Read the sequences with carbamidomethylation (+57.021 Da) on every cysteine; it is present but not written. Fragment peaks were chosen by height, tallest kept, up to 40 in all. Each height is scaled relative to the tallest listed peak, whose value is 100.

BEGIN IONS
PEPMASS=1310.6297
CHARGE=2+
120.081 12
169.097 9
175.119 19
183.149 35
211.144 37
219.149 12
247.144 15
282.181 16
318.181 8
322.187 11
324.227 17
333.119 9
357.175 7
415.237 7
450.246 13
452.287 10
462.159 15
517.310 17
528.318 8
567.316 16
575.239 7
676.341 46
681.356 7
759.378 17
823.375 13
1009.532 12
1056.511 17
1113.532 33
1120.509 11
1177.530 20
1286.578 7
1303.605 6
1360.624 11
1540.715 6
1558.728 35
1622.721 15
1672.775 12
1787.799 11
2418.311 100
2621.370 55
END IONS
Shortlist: {"FVAPIIQDNPTGW[Trp->Kynurenin]GPAEM[Oxidation]PEQFR": "85%", "other": "15%"}
Molecular formula: C118H174N30O36S; Monoisotopic mass: 2619.2428 Da; Error: +0.8 ppm; Matched intensity: 58%; Bond coverage: 12 of 22; Species: Spodoptera frugiperda; Neutral mass: 2619.245 Da
Identified fragments:
- 120.081: imm. F
- 175.119: y1
- 219.149: a2
- 247.144: b2
- 282.181: internal API
- 318.181: b3
- 322.187: y2
- 324.227: internal PII
- 357.175: internal IQD
- 415.237: b4
- 450.246: y3
- 452.287: internal PIIQ
- 528.318: b5
- 567.316: internal PIIQD
- 676.341: y5
- 681.356: internal PIIQDN
- 759.378: y6-CH4SO
- 823.375: y6
- 1056.511: y9-CH4SO
- 1113.532: y10-CH4SO
- 1120.509: y9
- 1177.530: y10
- 1303.605: y11-CH4SO
- 1360.624: y12-CH4SO
- 1558.728: y14-CH4SO
- 1622.721: y14
- 1672.775: y15-CH4SO
- 1787.799: y16-CH4SO

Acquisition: The study's record names Spodoptera frugiperda and Trichoplusia ni. Sample conditions: strain: Sf21; material: cells; extract: tryptic peptides, high pH reversed-phase prefractionated; method: MaxQuant Andromeda peak list, HCD FTMS. Enzyme: trypsin. Processing: isotope clusters collapsed and converted to charge 1; other peaks left as measured.